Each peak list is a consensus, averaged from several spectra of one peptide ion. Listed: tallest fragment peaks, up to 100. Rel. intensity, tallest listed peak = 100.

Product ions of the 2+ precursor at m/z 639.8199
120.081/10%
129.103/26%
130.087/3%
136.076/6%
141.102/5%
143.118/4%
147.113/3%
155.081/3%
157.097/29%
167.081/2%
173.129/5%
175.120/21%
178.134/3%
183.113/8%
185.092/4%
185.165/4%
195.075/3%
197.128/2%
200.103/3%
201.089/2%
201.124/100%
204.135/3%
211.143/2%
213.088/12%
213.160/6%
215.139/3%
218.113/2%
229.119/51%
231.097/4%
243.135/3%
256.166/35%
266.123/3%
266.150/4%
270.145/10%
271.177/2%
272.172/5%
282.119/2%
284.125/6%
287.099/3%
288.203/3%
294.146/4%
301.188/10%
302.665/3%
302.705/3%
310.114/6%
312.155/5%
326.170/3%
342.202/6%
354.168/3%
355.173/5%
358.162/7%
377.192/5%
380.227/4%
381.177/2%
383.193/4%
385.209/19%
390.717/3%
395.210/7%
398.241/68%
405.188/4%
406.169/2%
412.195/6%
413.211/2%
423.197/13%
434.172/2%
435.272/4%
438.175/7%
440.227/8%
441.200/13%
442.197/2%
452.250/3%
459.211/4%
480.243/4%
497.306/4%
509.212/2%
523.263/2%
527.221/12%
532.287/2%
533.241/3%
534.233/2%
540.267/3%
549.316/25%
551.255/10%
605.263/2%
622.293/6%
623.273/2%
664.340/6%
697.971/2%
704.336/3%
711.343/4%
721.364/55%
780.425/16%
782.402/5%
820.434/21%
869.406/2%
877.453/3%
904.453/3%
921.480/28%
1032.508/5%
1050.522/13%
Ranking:
- [+58.0055]-GLETVGDNFLR - 99%
Modifications: carboxymethylation on the N-terminus
Share of listed intensity explained: 52%
Bonds covered: 9 of 10
Protein: 3-deoxy-manno-octulosonate cytidylyltransferase (kdsB, P04951)
Protein positions: 170-180
Protein's organism: Escherichia coli
Residues whose order the peaks leave open: G1-L2
Matched peaks: 175.120 [y1]; 288.203 [y2]; 435.272 [y3]; 549.316 [y4]; 664.340 [y5]; 721.364 [y6]; 820.434 [y7]; 921.480 [y8]; 1050.522 [y9]; 229.119 [b2]; 358.162 [b3]; 459.211 [b4]; 271.177 [y2-17]; 532.287 [y4-17]; 704.336 [y6-17]; 904.453 [y8-17]; 1032.508 [y9-18]; 441.200 [b4-18]; 540.267 [b5-18]; 201.124 [a2]; 129.103 [VG-28 internal]; 157.097 [VG internal]; 213.088 [ET-18 internal]; 215.139 [LE-28 internal]; 231.097 [ET internal]; 243.135 [LE internal]; 287.099 [GDN internal]; 434.172 [GDNF internal]; 120.081 [immonium F]; 442.197 [b4-18 isotope]

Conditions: The biological material was derived from Escherichia coli. Acquired with HCD fragmentation.